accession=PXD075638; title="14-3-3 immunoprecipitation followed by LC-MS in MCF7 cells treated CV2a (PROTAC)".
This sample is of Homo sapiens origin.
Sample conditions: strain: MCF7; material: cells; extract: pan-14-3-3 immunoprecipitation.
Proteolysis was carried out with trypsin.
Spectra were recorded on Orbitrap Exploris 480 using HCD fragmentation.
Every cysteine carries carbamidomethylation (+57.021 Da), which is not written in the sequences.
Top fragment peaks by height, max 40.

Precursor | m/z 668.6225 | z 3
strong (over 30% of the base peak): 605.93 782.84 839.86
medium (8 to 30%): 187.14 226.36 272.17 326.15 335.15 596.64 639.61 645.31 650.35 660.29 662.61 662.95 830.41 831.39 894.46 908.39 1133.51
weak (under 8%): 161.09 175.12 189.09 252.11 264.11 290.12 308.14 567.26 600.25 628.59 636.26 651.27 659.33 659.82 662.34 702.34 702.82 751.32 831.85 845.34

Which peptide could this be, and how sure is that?
STHNCDRPPSTGVMECR (99%)

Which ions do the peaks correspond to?
m/z 161.09: a2
m/z 175.12: y1
m/z 189.09: b2
m/z 252.11: internal HN
m/z 308.14: b3-18
m/z 326.15: b3
m/z 335.15: y2
m/z 567.26: y10^2
m/z 605.93: y15^3
m/z 639.61: y16^3
m/z 645.31: y11^2
m/z 662.95: p-17^3
m/z 702.82: y12^2
m/z 751.32: y6
m/z 782.84: y13^2
m/z 839.86: y14^2
m/z 908.39: y15^2
m/z 1133.51: y10